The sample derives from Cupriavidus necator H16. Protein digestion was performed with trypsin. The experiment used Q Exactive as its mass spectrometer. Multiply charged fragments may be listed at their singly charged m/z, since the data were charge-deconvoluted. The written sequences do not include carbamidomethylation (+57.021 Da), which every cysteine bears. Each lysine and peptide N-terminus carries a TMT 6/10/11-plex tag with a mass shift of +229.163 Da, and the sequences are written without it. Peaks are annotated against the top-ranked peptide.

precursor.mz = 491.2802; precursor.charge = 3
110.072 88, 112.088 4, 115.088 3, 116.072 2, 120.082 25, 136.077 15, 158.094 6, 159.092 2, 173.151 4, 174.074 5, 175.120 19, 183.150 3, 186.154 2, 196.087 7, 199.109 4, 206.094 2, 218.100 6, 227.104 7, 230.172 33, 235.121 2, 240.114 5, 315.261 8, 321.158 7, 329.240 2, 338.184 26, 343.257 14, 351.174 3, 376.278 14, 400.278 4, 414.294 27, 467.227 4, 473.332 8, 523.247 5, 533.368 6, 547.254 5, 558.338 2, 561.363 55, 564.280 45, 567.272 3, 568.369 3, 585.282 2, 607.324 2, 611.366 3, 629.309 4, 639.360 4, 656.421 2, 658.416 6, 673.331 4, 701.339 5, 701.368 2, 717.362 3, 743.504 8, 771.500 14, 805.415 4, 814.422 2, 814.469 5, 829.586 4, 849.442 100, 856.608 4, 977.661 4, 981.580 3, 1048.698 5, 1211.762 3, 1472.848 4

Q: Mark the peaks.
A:
* 175.120 = y1 +R
* 338.184 = y2 +Y
* 467.227 = y3 +E
* 564.280 = y4 +P
* 701.339 = y5 +H
* 351.174 = y5(2+)
* 814.422 = y6 +L
* 343.257 = b1 +I
* 414.294 = b2 +A
* 561.363 = b3 +F
* 658.416 = b4 +P
* 771.500 = b5 +L
* 158.094 = y1-NH3
* 321.158 = y2-NH3
* 547.254 = y4-NH3
* 315.261 = a1
* 533.368 = a3
* 743.504 = a5
* 199.109 = internal-PE-CO
* 227.104 = internal-PE
* 235.121 = internal-HP
* 110.072 = immonium H
* 112.088 = immonium R-NH3
* 120.082 = immonium F
* 136.077 = immonium Y
* 230.172 = whole tag

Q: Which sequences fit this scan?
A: IAFPLHPEYR, 99%

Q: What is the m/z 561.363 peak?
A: Ion: b3. m/z: 561.363. Corresponds to the first 3 residues (IAF), charge 1+.